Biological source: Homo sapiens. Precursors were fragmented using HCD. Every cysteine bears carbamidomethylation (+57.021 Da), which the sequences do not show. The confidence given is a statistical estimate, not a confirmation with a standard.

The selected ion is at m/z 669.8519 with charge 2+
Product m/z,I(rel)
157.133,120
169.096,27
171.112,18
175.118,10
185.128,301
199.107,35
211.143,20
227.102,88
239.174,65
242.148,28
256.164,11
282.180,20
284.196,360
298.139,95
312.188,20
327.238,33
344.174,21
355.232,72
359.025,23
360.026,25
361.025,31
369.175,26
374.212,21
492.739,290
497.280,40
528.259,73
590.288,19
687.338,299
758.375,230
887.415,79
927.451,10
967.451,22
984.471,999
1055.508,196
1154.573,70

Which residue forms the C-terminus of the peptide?
Residue: arginine (R).

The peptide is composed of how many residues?
Peptide length = 13 residues.

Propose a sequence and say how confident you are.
{"ALVAPEAPSEQAR": "confident"}

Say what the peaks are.
a2: 157.133
internal AP: 169.096
internal VA: 171.112
y1: 175.118
b2: 185.128
internal PE-CO: 199.107
internal PE: 227.102
b3: 284.196
internal APE: 298.139
a4: 327.238
y6++: 344.174
b4: 355.232
internal APEA: 369.175
y3: 374.212
y9++: 492.739
y10++: 528.259
y5: 590.288
y6: 687.338
y7: 758.375
y8: 887.415
y9-NH3: 967.451
y9: 984.471
y10: 1055.508
y11: 1154.573

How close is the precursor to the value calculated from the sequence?
We calculate m/z 669.8542, so the error is -3.5 ppm.

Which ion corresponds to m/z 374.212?
Peak at m/z 374.212, assigned y3: the last 3 residues (QAR), charge 1+.